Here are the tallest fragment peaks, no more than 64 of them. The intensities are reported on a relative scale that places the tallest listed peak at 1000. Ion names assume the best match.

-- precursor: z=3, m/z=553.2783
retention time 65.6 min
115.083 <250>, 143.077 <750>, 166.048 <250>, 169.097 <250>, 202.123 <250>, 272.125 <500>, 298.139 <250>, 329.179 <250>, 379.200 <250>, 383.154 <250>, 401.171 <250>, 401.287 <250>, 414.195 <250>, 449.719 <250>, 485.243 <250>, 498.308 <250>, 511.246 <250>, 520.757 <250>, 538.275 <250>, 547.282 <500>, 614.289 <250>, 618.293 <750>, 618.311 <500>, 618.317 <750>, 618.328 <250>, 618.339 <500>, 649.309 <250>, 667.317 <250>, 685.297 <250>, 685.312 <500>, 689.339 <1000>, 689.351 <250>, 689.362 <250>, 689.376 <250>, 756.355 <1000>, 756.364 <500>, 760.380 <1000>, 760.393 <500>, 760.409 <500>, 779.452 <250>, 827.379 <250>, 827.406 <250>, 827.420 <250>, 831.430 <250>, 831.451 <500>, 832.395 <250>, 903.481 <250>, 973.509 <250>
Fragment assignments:
mz,ion
547.282,y5
618.311,y6
689.351,y7
760.380,y8
831.430,y9
973.509,y11
414.195,b5
485.243,b6
614.289,b7
685.312,b8
756.355,b9
827.379,b10
329.179,y3-H2O
667.317,b8-H2O
272.125,int AAE
401.171,int AEAE
ID: AAAAEAEAAAAAAAEAEAK, 0.99
PTMs: none
Elemental formula: C68H112N20O28
Calculated mass: 1656.7955 Da
Error: +10.6 ppm
Share of listed intensity explained: 36%
Backbone bonds with an ion: 10 of 18
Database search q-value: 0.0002
Stretches of unproven order: A1-E5, E15-K19

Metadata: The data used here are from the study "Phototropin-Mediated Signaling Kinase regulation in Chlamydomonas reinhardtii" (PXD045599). The sample was sourced from Chlamydomonas reinhardtii. Proteins were cut into peptides with trypsin. Spectra were acquired on TripleTOF 5600.